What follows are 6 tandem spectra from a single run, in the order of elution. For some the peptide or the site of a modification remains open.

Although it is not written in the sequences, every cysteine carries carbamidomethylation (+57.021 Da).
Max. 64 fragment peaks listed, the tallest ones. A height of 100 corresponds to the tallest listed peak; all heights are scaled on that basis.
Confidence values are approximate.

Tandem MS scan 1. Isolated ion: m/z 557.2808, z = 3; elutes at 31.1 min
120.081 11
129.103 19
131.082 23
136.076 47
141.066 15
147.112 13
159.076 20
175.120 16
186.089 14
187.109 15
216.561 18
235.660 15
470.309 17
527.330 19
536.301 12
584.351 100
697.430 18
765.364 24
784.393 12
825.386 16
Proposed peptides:
1. TGDEIHTAM[+15.9949]LGGPVVR with an M+1 precursor, probability 90%
Peak labels:
120.081 11 n/a
129.103 19 n/a
131.082 23 a2
136.076 47 n/a
141.066 15 b2-H2O
147.112 13 n/a
159.076 20 b2
175.120 16 y1
186.089 14 n/a
187.109 15 n/a
216.561 18 n/a
235.660 15 y4^2+
470.309 17 y4
527.330 19 y5
536.301 12 n/a
584.351 100 y6
697.430 18 y7
765.364 24 n/a
784.393 12 y15^2+
825.386 16 b8

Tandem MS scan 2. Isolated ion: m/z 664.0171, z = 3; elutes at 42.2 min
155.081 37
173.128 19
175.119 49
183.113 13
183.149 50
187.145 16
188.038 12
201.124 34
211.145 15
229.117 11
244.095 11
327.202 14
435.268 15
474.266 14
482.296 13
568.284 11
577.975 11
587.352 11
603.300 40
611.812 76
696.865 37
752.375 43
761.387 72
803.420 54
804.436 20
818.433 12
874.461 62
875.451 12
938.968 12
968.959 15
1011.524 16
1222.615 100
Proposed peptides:
1. LSGPIEGLPNHASELAVER with an M+1 precursor, probability 99%
Peak labels:
155.081 37 GP internal
173.128 19 a2
175.119 49 y1
183.113 13 b2-H2O
183.149 50 PI-CO internal
187.145 16 n/a
188.038 12 n/a
201.124 34 b2
211.145 15 PI internal
229.117 11 VE internal
244.095 11 n/a
327.202 14 n/a
435.268 15 n/a
474.266 14 y4
482.296 13 n/a
568.284 11 n/a
577.975 11 y16^3+
587.352 11 y5
603.300 40 y11-NH3^2+
611.812 76 y11^2+
696.865 37 y13^2+
752.375 43 y14-H2O^2+
761.387 72 y14^2+
803.420 54 y7
804.436 20 n/a
818.433 12 n/a
874.461 62 y8
875.451 12 n/a
938.968 12 n/a
968.959 15 n/a
1011.524 16 y9
1222.615 100 y11

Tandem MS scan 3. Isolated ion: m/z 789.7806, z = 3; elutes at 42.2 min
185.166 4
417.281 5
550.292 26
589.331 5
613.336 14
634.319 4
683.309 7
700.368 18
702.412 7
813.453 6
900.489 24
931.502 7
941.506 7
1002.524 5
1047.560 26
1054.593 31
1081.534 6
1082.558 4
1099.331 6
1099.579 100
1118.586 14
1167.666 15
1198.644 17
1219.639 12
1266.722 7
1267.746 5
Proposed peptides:
1. GKEILANSGLAIVPANDLGDAAKK with an M+2 precursor, probability 90%
Peak labels:
185.166 4 n/a
417.281 5 y4
550.292 26 y11^2+
589.331 5 y6
613.336 14 n/a
634.319 4 n/a
683.309 7 n/a
700.368 18 n/a
702.412 7 y7
813.453 6 b8
900.489 24 n/a
931.502 7 y9
941.506 7 n/a
1002.524 5 y10
1047.560 26 n/a
1054.593 31 b11
1081.534 6 n/a
1082.558 4 y11-NH3
1099.331 6 n/a
1099.579 100 y11
1118.586 14 n/a
1167.666 15 b12
1198.644 17 y12
1219.639 12 n/a
1266.722 7 b13
1267.746 5 n/a

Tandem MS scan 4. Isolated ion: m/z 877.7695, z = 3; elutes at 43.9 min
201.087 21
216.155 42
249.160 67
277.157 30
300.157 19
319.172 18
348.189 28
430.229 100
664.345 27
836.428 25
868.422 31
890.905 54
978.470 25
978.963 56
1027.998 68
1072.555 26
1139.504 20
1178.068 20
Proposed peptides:
1. IYAEVVGYGLSGDAYHVTAPHPEGK with an M+1 precursor, probability 90%
Peak labels:
201.087 21 AE internal
216.155 42 n/a
249.160 67 a2
277.157 30 b2
300.157 19 AEV internal
319.172 18 n/a
348.189 28 b3
430.229 100 y4
664.345 27 y6
836.428 25 y8
868.422 31 y17^2+
890.905 54 n/a
978.470 25 y19^2+
978.963 56 n/a
1027.998 68 y20^2+
1072.555 26 y10
1139.504 20 n/a
1178.068 20 n/a

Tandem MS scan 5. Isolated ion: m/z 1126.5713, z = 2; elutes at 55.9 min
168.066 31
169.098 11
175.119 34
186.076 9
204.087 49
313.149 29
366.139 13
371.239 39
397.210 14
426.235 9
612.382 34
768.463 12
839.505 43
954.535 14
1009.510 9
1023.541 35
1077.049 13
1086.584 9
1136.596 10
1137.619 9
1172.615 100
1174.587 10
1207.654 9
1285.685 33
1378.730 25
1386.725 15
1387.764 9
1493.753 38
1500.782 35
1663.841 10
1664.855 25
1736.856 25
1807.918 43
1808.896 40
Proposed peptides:
1. ATASIGSYNTISMDAGVGGPLIR with an M+1 precursor, probability 99%
Peak labels:
168.066 31 n/a
169.098 11 n/a
175.119 34 y1
186.076 9 n/a
204.087 49 n/a
313.149 29 b4-H2O
366.139 13 n/a
371.239 39 n/a
397.210 14 n/a
426.235 9 b5-H2O
612.382 34 y6
768.463 12 y8
839.505 43 y9
954.535 14 y10
1009.510 9 n/a
1023.541 35 n/a
1077.049 13 n/a
1086.584 9 n/a
1136.596 10 n/a
1137.619 9 n/a
1172.615 100 y12
1174.587 10 n/a
1207.654 9 n/a
1285.685 33 y13
1378.730 25 n/a
1386.725 15 y14
1387.764 9 n/a
1493.753 38 n/a
1500.782 35 y15
1663.841 10 y16
1664.855 25 y16 isotope
1736.856 25 n/a
1807.918 43 y18
1808.896 40 n/a

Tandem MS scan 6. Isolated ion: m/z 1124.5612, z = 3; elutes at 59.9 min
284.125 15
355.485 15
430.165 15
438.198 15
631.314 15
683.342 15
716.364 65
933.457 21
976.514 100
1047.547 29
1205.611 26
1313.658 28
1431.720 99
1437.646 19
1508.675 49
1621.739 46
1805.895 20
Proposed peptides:
1. YLGPEAPEETLIWQDPVPEGTAPSDAAVAAFK with an M+2 precursor, probability 60%
Peak labels:
284.125 15 GPE internal
355.485 15 n/a
430.165 15 n/a
438.198 15 n/a
631.314 15 b6
683.342 15 n/a
716.364 65 y15^2+
933.457 21 n/a
976.514 100 y10
1047.547 29 y11
1205.611 26 y13
1313.658 28 b12
1431.720 99 y15
1437.646 19 n/a
1508.675 49 n/a
1621.739 46 n/a
1805.895 20 n/a

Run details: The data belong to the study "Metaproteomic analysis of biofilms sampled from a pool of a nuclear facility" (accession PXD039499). Experimental condition: organism: biofilm bacterial community (Sphingomonas, Caulobacter, Acidovorax); material: biofilm scraped from pool wall; setting: storage pool for radioactive materials in a nuclear facility. Peptides were generated by digestion with trypsin. Spectra were acquired on Q Exactive HF.